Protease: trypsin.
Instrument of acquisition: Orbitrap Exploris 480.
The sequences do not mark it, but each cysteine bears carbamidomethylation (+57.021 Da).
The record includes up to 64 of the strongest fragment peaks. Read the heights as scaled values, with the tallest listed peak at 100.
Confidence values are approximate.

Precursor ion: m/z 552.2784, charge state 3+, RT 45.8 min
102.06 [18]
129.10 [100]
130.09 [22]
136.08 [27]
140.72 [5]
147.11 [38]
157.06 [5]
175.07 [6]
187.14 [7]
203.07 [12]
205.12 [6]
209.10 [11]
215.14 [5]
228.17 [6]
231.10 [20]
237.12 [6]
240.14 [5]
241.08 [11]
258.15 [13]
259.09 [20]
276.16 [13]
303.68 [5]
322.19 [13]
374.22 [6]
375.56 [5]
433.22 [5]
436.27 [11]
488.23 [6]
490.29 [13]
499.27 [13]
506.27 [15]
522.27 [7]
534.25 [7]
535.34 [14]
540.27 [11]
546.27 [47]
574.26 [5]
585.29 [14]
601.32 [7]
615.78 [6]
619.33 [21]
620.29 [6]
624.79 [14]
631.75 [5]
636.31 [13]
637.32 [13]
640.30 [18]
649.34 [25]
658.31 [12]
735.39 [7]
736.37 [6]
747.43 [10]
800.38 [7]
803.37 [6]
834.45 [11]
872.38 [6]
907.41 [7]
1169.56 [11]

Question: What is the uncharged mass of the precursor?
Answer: 1653.813 Da, which is the difference m/z − 1.00728 multiplied by 3.

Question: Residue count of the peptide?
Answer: 14 residues long.

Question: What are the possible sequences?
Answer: EEVKGDYSKETIEK, 99%

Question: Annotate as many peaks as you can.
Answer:
* 147.11 = y1 +K
* 276.16 = y2 +E
* 490.29 = y4 +TI
* 619.33 = y5 +E
* 747.43 = y6 +K
* 374.22 = y6 2+
* 834.45 = y7 +S
* 499.27 = y8 2+ +Y
* 1169.56 = y10 +GD
* 585.29 = y10 2+
* 649.34 = y11 2+ +K
* 259.09 = b2 +EE
* 658.31 = b6
* 129.10 = y1-H2O
* 130.09 = y1-NH3
* 258.15 = y2-H2O
* 601.32 = y5-H2O
* 241.08 = b2-H2O
* 640.30 = b6-H2O
* 803.37 = b7-H2O
* 574.26 = b10-H2O 2+
* 624.79 = b11-H2O 2+
* 102.06 = a1
* 231.10 = a2
* 546.27 = precursor-H2O 3+
* 187.14 = TI-CO internal
* 215.14 = TI internal
* 228.17 = VK internal
* 136.08 = imm(Y)

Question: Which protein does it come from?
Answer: Citrate synthase, mitochondrial (CIT1, P00890), residues 328 to 341.

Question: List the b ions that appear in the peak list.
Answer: b2 and b6.

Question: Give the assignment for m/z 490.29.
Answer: m/z 490.29 is identified as y4, representing the last 4 residues (TIEK), charge 1+.

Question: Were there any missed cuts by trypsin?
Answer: 2 missed: after K4 and K9.